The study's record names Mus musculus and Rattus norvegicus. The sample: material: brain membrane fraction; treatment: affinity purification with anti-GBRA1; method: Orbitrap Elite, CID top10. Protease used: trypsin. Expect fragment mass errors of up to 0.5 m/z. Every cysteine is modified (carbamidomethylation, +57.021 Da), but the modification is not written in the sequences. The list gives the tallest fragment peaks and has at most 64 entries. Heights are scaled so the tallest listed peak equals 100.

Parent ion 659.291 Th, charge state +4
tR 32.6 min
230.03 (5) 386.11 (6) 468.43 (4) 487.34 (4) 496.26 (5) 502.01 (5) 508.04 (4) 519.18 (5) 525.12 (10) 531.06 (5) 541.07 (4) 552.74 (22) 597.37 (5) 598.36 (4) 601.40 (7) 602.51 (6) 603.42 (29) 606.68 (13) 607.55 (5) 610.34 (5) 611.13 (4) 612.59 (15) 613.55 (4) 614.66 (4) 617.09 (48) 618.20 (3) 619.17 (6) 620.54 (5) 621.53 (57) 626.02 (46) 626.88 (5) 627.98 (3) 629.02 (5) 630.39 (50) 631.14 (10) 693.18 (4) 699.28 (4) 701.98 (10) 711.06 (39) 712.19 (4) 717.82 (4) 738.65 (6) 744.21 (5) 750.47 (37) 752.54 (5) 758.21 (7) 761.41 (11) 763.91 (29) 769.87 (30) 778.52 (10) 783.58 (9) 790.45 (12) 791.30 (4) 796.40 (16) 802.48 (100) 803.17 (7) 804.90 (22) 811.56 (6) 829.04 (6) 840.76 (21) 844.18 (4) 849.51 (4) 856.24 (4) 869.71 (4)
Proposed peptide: NDGVKES(+79.97)SESTNTTIEDEDTKVR (tentative); else NDGVKESS(+79.97)ESTNTTIEDEDTKVR (tentative)
The fragments leave the site open.
Precursor neutral mass: 2633.135 Da
Annotation for the leading candidate: 230.03 (b2), 386.11 (b4), 552.74 (y9^2), 711.06 (y12^2), 750.47 (y19^3), 761.41 (y13^2), 783.58 (y20^3), 802.48 (y21^3), 804.90 (y14^2), 840.76 (y22^3)